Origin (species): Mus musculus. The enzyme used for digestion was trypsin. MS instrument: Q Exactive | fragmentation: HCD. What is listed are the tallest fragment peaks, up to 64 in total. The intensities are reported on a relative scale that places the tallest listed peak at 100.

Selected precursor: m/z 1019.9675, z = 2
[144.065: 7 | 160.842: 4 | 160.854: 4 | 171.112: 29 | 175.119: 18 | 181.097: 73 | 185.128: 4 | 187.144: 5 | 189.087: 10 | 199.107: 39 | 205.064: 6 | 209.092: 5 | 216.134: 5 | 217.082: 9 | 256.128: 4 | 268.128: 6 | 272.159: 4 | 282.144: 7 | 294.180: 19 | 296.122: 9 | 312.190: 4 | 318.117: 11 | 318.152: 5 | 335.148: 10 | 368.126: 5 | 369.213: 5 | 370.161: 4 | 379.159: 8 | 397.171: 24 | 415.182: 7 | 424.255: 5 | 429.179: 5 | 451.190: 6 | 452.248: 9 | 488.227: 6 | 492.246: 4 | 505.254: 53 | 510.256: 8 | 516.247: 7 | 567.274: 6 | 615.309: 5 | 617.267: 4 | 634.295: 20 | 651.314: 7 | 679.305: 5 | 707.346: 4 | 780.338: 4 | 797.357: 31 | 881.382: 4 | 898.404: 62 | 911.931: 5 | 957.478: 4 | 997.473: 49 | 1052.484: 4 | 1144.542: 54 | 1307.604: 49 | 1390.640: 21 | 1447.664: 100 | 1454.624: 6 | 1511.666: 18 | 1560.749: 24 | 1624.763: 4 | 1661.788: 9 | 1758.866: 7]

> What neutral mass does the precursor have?
2037.920 Da, i.e. (m/z − 1.00728) × 2.

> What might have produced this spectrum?
1) DTPTLGM[+15.9949]YFVTYEGLC[+57.0215]R (0.99)

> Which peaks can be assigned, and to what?
175.119,y1
335.148,y2
505.254,y4
634.295,y5
797.357,y6
898.404,y7
997.473,y8
1144.542,y9
1307.604,y10
1511.666,y12
911.931,y15++
217.082,b2
415.182,b4
488.227,y4-NH3
617.267,y5-NH3
780.338,y6-NH3
881.382,y7-NH3
1390.640,y11-CH4SO
1447.664,y12-CH4SO
1560.749,y13-CH4SO
1661.788,y14-CH4SO
296.122,b3-H2O
397.171,b4-H2O
510.256,b5-H2O
567.274,b6-H2O
189.087,a2
171.112,internal LG
181.097,internal TP-H2O
199.107,internal TP
205.064,internal GM[+15.9949]
272.159,internal TLG
294.180,internal PTL-H2O
312.190,internal PTL
368.126,internal GM[+15.9949]Y
369.213,internal PTLG
516.247,internal PTLGM[+15.9949]
679.305,internal PTLGM[+15.9949]Y